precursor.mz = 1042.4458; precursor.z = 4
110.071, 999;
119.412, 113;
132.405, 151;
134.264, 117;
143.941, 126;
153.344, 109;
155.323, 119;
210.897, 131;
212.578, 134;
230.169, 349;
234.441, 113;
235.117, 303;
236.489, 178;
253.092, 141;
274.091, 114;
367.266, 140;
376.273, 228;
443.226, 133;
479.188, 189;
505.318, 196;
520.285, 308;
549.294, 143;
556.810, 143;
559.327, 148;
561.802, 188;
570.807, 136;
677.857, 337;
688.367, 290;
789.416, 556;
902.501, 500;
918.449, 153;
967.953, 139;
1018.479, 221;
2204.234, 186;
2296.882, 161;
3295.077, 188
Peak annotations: y1 +K(+229.16) (376.273); y2 +E (505.318); b3 +(+229.16)-SLE (559.327); b4 +E (688.367); b5 +T (789.416); b6 +L (902.501); b7^2+ +H (520.285); b8^2+ +T (570.807); b10^2+ +VD (677.857); y7-98 (1018.479); b8-18^2+ (561.802); int. PH (235.117); int. HD (253.092); int. PHDE (479.188); immonium H (110.071); intact tag (230.169)
Assignment: (+229.16)-SLEETLHTVDLS(+79.97)S(+79.97)DDDLPHDEEALEDS(+79.97)AEEK(+229.16), 65%

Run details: Origin (species): Homo sapiens. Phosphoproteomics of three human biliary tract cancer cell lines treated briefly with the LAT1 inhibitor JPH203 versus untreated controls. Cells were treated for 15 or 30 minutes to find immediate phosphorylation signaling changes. Sample details: material: biliary tract cancer cells; strain: KKU-100; time: 30 min; extract: Fe(III)-IMAC phosphopeptide enrichment. The sample was digested using trypsin. The instrument in this experiment was Q Exactive.